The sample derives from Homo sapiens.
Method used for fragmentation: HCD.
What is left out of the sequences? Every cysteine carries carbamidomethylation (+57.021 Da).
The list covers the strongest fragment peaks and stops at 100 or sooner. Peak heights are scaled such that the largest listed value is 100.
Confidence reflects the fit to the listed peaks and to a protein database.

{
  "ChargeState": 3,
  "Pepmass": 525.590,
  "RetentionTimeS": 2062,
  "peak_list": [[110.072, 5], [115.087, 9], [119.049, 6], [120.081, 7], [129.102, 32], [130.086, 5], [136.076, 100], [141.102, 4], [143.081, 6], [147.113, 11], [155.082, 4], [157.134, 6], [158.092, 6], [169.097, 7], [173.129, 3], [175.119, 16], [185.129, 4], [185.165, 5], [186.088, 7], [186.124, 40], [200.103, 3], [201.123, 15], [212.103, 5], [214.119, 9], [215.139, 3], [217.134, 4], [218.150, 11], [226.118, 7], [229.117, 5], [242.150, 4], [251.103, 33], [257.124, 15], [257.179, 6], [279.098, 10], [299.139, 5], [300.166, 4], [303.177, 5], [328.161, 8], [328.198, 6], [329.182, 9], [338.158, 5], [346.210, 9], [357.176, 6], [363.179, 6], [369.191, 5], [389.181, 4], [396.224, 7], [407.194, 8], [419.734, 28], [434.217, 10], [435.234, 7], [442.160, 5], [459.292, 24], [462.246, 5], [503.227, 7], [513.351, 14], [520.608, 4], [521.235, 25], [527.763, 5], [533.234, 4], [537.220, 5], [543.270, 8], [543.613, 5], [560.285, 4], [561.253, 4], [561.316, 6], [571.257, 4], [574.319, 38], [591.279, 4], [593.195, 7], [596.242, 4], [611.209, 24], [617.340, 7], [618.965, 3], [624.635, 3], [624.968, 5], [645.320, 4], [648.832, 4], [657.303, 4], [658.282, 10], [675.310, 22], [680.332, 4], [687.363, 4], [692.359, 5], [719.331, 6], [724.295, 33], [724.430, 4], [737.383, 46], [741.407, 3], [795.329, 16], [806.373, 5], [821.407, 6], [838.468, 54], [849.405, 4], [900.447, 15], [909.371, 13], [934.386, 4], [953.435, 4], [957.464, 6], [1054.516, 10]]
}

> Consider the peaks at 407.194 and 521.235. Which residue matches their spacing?
Peak-to-peak difference 114.041; matches asparagine (N), residue mass 114.043.

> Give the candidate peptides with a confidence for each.
DYKNPGYYDIQAK
Conf.: 0.99
Runners-up: n/a

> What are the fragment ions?
129.102  y1-H2O
130.086  y1-NH3
136.076  immonium Y
147.113  y1
155.082  internal PG
200.103  internal QA
201.123  y2-NH3
212.103  internal NP
218.150  y2
229.117  internal DI
242.150  internal IQ
251.103  a2
279.098  b2
328.198  y3-H2O
329.182  y3-NH3
338.158  b6²⁺
346.210  y3
357.176  internal DIQ
369.191  y6²⁺
389.181  b3-H2O
407.194  b3
442.160  internal YYD
459.292  y4
503.227  b4-H2O
521.235  b4
527.763  y9²⁺
574.319  y5
648.832  y11²⁺
657.303  b6-H2O
658.282  b6-NH3
675.310  b6
737.383  y6
900.447  y7
957.464  y8
1054.516  y9

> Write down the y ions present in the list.
y1, y2, y3, y4, y5, y6, y7, y8, y9 and y11.

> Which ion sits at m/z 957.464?
Ion: y8. m/z: 957.464. Corresponds to the last 8 residues (GYYDIQAK), charge 1+.